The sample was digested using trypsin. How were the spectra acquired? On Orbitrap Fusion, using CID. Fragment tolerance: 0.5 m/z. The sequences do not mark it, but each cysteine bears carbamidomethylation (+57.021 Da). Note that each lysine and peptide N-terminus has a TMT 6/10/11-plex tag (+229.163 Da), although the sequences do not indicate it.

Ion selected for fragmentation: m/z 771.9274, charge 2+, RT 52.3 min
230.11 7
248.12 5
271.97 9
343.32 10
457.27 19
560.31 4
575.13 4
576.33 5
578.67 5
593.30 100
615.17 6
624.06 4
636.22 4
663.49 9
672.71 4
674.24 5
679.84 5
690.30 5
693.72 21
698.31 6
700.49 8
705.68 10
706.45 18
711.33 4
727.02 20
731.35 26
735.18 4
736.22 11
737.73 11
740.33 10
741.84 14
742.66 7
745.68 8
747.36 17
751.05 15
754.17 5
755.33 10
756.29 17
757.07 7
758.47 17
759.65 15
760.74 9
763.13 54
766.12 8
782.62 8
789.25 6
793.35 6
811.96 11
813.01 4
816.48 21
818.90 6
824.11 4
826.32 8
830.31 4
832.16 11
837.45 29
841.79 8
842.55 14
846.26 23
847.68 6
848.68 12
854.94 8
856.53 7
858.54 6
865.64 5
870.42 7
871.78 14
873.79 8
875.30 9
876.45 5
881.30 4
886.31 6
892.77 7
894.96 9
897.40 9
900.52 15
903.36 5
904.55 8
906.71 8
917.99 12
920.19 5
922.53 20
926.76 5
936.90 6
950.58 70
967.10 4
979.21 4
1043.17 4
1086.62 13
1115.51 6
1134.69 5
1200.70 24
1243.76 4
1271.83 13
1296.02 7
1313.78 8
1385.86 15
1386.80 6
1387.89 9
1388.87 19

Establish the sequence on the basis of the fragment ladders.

The precursor at m/z 771.9274, charge 2+, has a neutral mass of 1541.840 Da.

The y ladder begins at 19.018 (water plus a proton) and is read from the C-terminus:
y ion 593.30: +574.28 = a gap, left open
y ion 706.45: +113.15 = L/I
y ion 900.52: +194.07 = perhaps G + H, or P + P (order unknown)
y ion 1086.62: +186.10 = W
y ion 1200.70: +114.08 = N
Spacing between the final y ion and MH+: 342.15 = L/I with the terminal +229.16

Here is the b series, read from the N-terminus and starting from a proton (1.007):
b1 343.32: +342.31 = L/I with the terminal +229.16
b2 457.27: +113.95 = N
b4 700.49: +243.22 = perhaps D + Q, or E + N, or G + W, or R + S (order unknown)
b5 837.45: +136.96 = H
b6 950.58: +113.13 = L/I
b8 1134.69: +184.11 = perhaps A + L/I, or P + S (order unknown)
b9 1271.83: +137.14 = H
Whole peptide (MH+, less water) minus the last b ion: 253.01 = perhaps P + R (order unknown)

b 700.49 plus y 900.52 differs from the neutral mass plus two protons by 57.16 = G

Partial sequence: LNWGHL[184.11 Da]H[253.01 Da]. Mass does not tell L from I, so L stands for either.

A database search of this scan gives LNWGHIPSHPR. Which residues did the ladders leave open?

- PS: calculated 184.085, observed 184.11
- PR: calculated 253.154, observed 253.01
Peptide mass: 1541.842 Da (calculated).

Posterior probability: 0.99
Peak assignments: b(1) (343.32); b(2) (457.27); y(5)-NH3 (576.33); y(5) (593.30); b(4) (700.49); y(6) (706.45); precursor-H2O++ (763.13); b(5) (837.45); y(8) (900.52); b(6) (950.58); y(9) (1086.62); b(8) (1134.69); y(10) (1200.70); a(9) (1243.76); b(9) (1271.83)